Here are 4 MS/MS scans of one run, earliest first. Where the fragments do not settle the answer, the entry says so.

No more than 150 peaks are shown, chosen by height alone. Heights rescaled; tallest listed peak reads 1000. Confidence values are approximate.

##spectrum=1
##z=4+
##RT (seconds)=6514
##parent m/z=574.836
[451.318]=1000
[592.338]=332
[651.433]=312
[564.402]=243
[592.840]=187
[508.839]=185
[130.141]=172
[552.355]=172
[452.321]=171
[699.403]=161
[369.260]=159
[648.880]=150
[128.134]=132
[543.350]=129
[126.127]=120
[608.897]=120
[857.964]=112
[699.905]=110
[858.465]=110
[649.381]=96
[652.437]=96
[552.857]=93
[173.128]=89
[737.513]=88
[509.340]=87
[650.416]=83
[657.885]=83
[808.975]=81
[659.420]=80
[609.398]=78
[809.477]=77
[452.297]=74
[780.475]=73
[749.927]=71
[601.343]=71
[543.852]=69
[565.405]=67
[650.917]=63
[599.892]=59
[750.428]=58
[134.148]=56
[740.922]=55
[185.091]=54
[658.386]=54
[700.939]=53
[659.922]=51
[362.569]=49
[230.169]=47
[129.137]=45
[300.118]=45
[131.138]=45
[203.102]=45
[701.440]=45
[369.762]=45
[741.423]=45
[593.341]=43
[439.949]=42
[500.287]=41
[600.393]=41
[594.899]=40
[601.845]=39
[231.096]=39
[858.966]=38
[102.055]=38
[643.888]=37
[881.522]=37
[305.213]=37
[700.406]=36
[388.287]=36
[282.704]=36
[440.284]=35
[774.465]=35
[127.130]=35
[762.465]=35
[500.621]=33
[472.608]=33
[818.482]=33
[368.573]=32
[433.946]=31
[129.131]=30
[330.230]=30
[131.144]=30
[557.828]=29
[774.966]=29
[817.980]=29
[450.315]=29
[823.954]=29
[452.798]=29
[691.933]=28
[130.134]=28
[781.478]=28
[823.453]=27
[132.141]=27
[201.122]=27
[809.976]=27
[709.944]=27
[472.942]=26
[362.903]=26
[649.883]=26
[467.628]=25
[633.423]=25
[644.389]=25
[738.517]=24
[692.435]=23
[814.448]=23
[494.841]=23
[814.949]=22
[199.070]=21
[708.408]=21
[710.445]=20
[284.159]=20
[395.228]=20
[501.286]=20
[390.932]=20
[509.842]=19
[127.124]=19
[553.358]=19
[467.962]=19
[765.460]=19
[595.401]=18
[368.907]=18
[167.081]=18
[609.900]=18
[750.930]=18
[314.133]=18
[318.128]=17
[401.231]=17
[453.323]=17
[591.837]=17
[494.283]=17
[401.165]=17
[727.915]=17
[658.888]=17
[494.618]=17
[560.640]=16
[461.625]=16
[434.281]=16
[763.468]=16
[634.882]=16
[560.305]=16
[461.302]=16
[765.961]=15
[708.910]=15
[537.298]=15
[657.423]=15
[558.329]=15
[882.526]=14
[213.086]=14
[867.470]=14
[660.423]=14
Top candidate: (tmtpro)-K(tmtpro)PS(ph)ISITTESLK(tmtpro) (prob. 0.98)
Residues the ladder does not order: P2-I4
Peak identities:
* 102.055 = E immonium
* 126.127 = reporter ion
* 127.124 = reporter ion
* 127.130 = reporter ion
* 128.134 = reporter ion
* 129.131 = reporter ion
* 129.137 = reporter ion
* 130.134 = reporter ion
* 130.141 = reporter ion
* 131.138 = reporter ion
* 131.144 = reporter ion
* 132.141 = reporter ion
* 134.148 = reporter ion
* 173.128 = int(IS-CO)
* 185.091 = int(TT-H2O)
* 201.122 = int(IS)
* 203.102 = int(TT)
* 213.086 = int(TE-H2O)
* 231.096 = int(TE)
* 282.704 = y2(2+)
* 300.118 = int(TES-H2O)
* 305.213 = whole tag
* 318.128 = int(TES)
* 369.260 = b1(2+)
* 369.762 = b1(2+) 13C
* 451.318 = y1
* 452.297 = b3-H3PO4(2+)
* 452.321 = y1 13C
* 452.798 = b3-H3PO4(2+) 13C
* 453.323 = y1 13C2
* 508.839 = b4-H3PO4(2+)
* 509.340 = b4-H3PO4(2+) 13C
* 509.842 = b4-H3PO4(2+) 13C2
* 552.355 = b5-H3PO4(2+)
* 552.857 = b5-H3PO4(2+) 13C
* 553.358 = b5-H3PO4(2+) 13C2
* 557.828 = b4(2+)
* 558.329 = b4(2+) 13C
* 564.402 = y2
* 565.405 = y2 13C
* 592.338 = b5-H2O(2+)
* 592.840 = b5-H2O(2+) 13C
* 593.341 = b5-H2O(2+) 13C2
* 601.343 = b5(2+)
* 601.845 = b5(2+) 13C
* 608.897 = b6-H3PO4(2+)
* 609.398 = b6-H3PO4(2+) 13C
* 609.900 = b6-H3PO4(2+) 13C2
* 633.423 = y3-H2O
* 648.880 = b6-H2O(2+)
* 649.381 = b6-H2O(2+) 13C
* 649.883 = b6-H2O(2+) 13C2
* 651.433 = y3
* 652.437 = y3 13C
* 657.885 = b6(2+)
* 658.386 = b6(2+) 13C
* 658.888 = b6(2+) 13C2
* 659.420 = b7-H3PO4(2+)
* 659.922 = b7-H3PO4(2+) 13C
* 660.423 = b7-H3PO4(2+) 13C2
* 699.403 = b7-H2O(2+)
* 699.905 = b7-H2O(2+) 13C
* 700.406 = b7-H2O(2+) 13C2
* 708.408 = b7(2+)
* 708.910 = b7(2+) 13C
* 709.944 = b8-H3PO4(2+)
* 710.445 = b8-H3PO4(2+) 13C
* 737.513 = b1
* 738.517 = b1 13C
* 749.927 = b8-H2O(2+)
* 750.428 = b8-H2O(2+) 13C
* 750.930 = b8-H2O(2+) 13C2
* 762.465 = y4-H2O
* 763.468 = y4-H2O 13C
* 774.465 = b9-H3PO4(2+)
* 774.966 = b9-H3PO4(2+) 13C
* 780.475 = y4
* 781.478 = y4 13C
* 814.448 = b9-H2O(2+)
* 814.949 = b9-H2O(2+) 13C
* 817.980 = b10-H3PO4(2+)
* 818.482 = b10-H3PO4(2+) 13C
* 823.453 = b9(2+)
* 823.954 = b9(2+) 13C
* 857.964 = b10-H2O(2+)
* 858.465 = b10-H2O(2+) 13C
* 858.966 = b10-H2O(2+) 13C2
* 881.522 = y5
* 882.526 = y5 13C

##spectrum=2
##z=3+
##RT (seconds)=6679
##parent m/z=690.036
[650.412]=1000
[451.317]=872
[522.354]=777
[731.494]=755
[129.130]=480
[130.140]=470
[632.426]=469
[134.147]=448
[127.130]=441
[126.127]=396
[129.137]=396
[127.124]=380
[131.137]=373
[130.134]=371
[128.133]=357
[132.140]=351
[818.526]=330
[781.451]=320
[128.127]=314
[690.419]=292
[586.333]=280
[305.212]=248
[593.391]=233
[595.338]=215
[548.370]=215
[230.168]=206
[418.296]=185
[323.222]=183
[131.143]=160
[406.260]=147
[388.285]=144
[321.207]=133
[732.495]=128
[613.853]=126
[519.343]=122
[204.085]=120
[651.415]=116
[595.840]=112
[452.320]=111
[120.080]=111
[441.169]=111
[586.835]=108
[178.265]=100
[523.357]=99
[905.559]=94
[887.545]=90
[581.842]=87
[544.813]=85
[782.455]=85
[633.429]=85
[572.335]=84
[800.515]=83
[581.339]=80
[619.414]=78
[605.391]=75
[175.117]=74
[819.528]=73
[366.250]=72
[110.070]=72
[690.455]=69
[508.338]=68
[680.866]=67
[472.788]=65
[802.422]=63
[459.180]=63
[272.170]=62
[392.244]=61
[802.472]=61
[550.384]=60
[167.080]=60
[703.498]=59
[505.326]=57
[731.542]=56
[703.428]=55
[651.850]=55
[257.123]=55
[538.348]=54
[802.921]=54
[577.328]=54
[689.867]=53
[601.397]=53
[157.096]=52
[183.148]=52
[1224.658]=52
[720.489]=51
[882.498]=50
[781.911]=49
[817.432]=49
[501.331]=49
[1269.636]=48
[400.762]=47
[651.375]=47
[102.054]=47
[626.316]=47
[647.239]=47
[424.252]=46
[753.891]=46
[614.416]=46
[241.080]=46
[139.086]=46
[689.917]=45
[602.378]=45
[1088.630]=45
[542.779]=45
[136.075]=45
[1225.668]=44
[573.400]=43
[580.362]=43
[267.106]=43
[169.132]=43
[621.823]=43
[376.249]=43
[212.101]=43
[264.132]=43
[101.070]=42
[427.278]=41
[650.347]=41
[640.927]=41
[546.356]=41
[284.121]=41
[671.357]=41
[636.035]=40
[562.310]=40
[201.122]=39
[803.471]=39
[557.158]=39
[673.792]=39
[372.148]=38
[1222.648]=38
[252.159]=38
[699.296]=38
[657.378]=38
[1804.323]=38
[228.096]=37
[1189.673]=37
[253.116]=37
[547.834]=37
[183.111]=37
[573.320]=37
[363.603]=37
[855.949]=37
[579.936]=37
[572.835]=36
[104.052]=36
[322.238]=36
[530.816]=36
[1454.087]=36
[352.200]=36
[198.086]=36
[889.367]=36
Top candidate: (tmtpro)-ITLVSSGS(ph)GTMGAAK(tmtpro) (prob. 0.65); alternatively (tmtpro)-ITLVSS(ph)GSGTMGAAK(tmtpro) (prob. 0.25)
Peak identities, assuming the first:
* 104.052 = M immonium
* 126.127 = reporter ion
* 127.124 = reporter ion
* 127.130 = reporter ion
* 128.127 = reporter ion
* 128.133 = reporter ion
* 129.130 = reporter ion
* 129.137 = reporter ion
* 130.134 = reporter ion
* 130.140 = reporter ion
* 131.137 = reporter ion
* 131.143 = reporter ion
* 132.140 = reporter ion
* 134.147 = reporter ion
* 305.212 = whole tag
* 418.296 = b1
* 451.317 = y1
* 452.320 = y1 13C
* 501.331 = b2-H2O
* 505.326 = y2-NH3
* 519.343 = b2
* 522.354 = y2
* 523.357 = y2 13C
* 593.391 = y3
* 614.416 = b3-H2O
* 632.426 = b3
* 633.429 = b3 13C
* 650.412 = y4
* 651.415 = y4 13C
* 657.378 = parent-H3PO4(3+)
* 703.498 = a4
* 731.494 = b4
* 732.495 = b4 13C
* 781.451 = y5
* 782.455 = y5 13C
* 800.515 = b5-H2O
* 818.526 = b5
* 819.528 = b5 13C
* 882.498 = y6
* 887.545 = b6-H2O
* 905.559 = b6
* 1088.630 = b9-H3PO4
* 1189.673 = b10-H3PO4
* 1269.636 = b10-H2O

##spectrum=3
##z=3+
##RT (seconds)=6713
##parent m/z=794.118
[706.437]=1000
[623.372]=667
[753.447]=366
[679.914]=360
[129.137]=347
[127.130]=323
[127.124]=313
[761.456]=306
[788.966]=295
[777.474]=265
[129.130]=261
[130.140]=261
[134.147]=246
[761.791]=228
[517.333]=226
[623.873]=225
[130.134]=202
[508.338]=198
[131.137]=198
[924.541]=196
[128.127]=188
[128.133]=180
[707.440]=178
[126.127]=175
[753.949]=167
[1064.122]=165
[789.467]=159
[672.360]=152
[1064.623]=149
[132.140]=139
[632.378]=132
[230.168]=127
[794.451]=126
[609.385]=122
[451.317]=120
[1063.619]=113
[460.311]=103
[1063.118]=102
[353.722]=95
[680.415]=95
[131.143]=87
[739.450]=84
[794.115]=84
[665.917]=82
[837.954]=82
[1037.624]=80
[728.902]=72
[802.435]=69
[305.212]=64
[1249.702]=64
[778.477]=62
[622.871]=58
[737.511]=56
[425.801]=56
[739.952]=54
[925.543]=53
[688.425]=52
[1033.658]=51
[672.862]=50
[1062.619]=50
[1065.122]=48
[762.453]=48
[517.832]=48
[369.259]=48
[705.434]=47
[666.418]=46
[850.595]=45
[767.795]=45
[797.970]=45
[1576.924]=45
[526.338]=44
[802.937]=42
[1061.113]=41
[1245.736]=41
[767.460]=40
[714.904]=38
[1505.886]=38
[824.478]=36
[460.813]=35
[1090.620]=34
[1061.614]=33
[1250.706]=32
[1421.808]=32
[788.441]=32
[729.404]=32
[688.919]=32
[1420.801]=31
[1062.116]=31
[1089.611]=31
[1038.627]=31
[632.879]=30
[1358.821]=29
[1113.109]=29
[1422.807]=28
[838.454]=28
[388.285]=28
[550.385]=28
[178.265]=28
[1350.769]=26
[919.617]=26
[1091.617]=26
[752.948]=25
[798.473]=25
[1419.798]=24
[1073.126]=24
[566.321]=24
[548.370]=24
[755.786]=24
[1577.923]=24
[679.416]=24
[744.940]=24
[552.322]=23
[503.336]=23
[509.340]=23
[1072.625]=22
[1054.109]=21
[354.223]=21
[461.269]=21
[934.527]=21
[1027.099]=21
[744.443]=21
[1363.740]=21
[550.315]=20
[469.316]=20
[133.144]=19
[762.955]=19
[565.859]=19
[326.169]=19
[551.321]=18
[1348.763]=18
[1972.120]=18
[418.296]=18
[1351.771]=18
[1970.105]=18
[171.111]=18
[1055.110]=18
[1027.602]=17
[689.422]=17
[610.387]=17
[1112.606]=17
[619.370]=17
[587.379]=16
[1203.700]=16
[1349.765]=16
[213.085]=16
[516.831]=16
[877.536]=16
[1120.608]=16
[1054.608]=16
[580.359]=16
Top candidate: (tmtpro)-K(tmtpro)LS(ph)NPDIFAPTGK(tmtpro) (prob. 0.99)
Residues the ladder does not order: P5-D6
Peak identities:
* 126.127 = reporter ion
* 127.124 = reporter ion
* 127.130 = reporter ion
* 128.127 = reporter ion
* 128.133 = reporter ion
* 129.130 = reporter ion
* 129.137 = reporter ion
* 130.134 = reporter ion
* 130.140 = reporter ion
* 131.137 = reporter ion
* 131.143 = reporter ion
* 132.140 = reporter ion
* 133.144 = reporter ion
* 134.147 = reporter ion
* 213.085 = int(PD)
* 305.212 = whole tag
* 326.169 = int(PDI)
* 353.722 = y4(2+)
* 354.223 = y4(2+) 13C
* 369.259 = b1(2+)
* 425.801 = b2(2+)
* 451.317 = y1
* 460.311 = b3-H3PO4(2+)
* 460.813 = b3-H3PO4(2+) 13C
* 508.338 = y2
* 509.340 = y2 13C
* 517.333 = b4-H3PO4(2+)
* 517.832 = b4-H3PO4(2+) 13C
* 565.859 = b5-H3PO4(2+)
* 566.321 = b4(2+)
* 609.385 = y3
* 610.387 = y3 13C
* 623.372 = b6-H3PO4(2+)
* 623.873 = b6-H3PO4(2+) 13C
* 672.360 = b6(2+)
* 672.862 = b6(2+) 13C
* 679.914 = b7-H3PO4(2+)
* 680.415 = b7-H3PO4(2+) 13C
* 688.425 = y4-H2O
* 706.437 = y4
* 707.440 = y4 13C
* 728.902 = b7(2+)
* 729.404 = b7(2+) 13C
* 737.511 = b1
* 753.447 = b8-H3PO4(2+)
* 753.949 = b8-H3PO4(2+) 13C
* 761.456 = parent-H3PO4(3+)
* 761.791 = parent-H3PO4(3+) 13C
* 777.474 = y5
* 778.477 = y5 13C
* 788.441 = parent-NH3(3+)
* 788.966 = b9-H3PO4(2+)
* 789.467 = b9-H3PO4(2+) 13C
* 794.115 = parent(3+)
* 794.451 = parent(3+) 13C
* 802.435 = b8(2+)
* 802.937 = b8(2+) 13C
* 837.954 = b9(2+)
* 838.454 = b9(2+) 13C
* 850.595 = b2
* 919.617 = b3-H3PO4
* 924.541 = y6
* 925.543 = y6 13C
* 1033.658 = b4-H3PO4
* 1037.624 = y7
* 1038.627 = y7 13C
* 1245.736 = b6-H3PO4
* 1249.702 = y9
* 1250.706 = y9 13C
* 1358.821 = b7-H3PO4
* 1363.740 = y10
* 1505.886 = b8-H3PO4
* 1576.924 = b9-H3PO4
* 1577.923 = b9-H3PO4 13C

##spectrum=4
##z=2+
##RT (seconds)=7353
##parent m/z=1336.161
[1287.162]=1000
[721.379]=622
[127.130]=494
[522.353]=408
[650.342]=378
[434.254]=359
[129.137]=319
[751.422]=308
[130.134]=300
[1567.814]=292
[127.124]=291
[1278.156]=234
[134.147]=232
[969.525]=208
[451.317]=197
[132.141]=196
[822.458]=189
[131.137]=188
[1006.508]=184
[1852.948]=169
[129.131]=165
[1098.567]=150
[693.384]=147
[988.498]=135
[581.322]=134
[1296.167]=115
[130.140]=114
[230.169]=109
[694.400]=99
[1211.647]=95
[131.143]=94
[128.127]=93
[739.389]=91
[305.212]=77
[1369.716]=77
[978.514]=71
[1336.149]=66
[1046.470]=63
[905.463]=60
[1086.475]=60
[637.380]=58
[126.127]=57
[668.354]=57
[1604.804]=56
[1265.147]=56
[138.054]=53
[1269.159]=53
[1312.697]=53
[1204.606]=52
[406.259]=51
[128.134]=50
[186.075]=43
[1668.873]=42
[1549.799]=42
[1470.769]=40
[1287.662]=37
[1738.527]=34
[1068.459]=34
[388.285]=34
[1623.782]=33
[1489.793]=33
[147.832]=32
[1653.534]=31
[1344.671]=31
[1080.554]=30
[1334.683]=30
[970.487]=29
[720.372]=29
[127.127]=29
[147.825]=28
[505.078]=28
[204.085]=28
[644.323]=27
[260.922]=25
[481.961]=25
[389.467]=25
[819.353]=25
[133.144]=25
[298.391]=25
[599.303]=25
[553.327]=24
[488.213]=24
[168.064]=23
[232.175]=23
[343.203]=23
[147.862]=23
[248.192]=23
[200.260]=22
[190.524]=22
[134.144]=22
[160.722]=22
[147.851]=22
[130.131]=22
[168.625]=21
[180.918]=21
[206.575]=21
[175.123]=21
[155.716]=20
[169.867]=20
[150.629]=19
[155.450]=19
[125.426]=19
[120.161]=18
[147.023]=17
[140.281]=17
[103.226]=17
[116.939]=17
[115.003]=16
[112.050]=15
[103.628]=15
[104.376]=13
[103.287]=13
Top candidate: (tmtpro)-EFSAPS(ph)TPTGTLEFAGGDAK(tmtpro) (prob. 0.70); alternatively (tmtpro)-EFS(ph)APSTPTGTLEFAGGDAK(tmtpro) (prob. 0.25); alternatively (tmtpro)-EFSAPST(ph)PTGTLEFAGGDAK(tmtpro) (prob. 0.05)
Peak identities, assuming the first:
* 126.127 = reporter ion
* 127.124 = reporter ion
* 127.127 = reporter ion
* 127.130 = reporter ion
* 128.127 = reporter ion
* 128.134 = reporter ion
* 129.131 = reporter ion
* 129.137 = reporter ion
* 130.131 = reporter ion
* 130.134 = reporter ion
* 130.140 = reporter ion
* 131.137 = reporter ion
* 131.143 = reporter ion
* 132.141 = reporter ion
* 133.144 = reporter ion
* 134.144 = reporter ion
* 134.147 = reporter ion
* 305.212 = whole tag
* 406.259 = a1
* 434.254 = b1
* 451.317 = y1
* 522.353 = y2
* 553.327 = a2
* 581.322 = b2
* 599.303 = int(PTGTLE)
* 637.380 = y3
* 650.342 = b3-H2O
* 668.354 = b3
* 694.400 = y4
* 721.379 = b4-H2O
* 739.389 = b4
* 751.422 = y5
* 822.458 = y6
* 905.463 = b6-H3PO4
* 969.525 = y7
* 1006.508 = b7-H3PO4
* 1080.554 = y8-H2O
* 1086.475 = b7-H2O
* 1098.567 = y8
* 1204.606 = b9-H3PO4
* 1211.647 = y9
* 1287.162 = parent-H3PO4(2+)
* 1287.662 = parent-H3PO4(2+) 13C
* 1312.697 = y10
* 1336.149 = parent(2+)
* 1369.716 = y11
* 1470.769 = y12
* 1549.799 = y13-H2O
* 1567.814 = y13
* 1604.804 = b13-H3PO4
* 1668.873 = y14

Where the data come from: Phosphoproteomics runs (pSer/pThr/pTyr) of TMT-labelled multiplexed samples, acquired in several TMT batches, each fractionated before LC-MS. Peptides were generated by digestion with trypsin. Fragmented using HCD.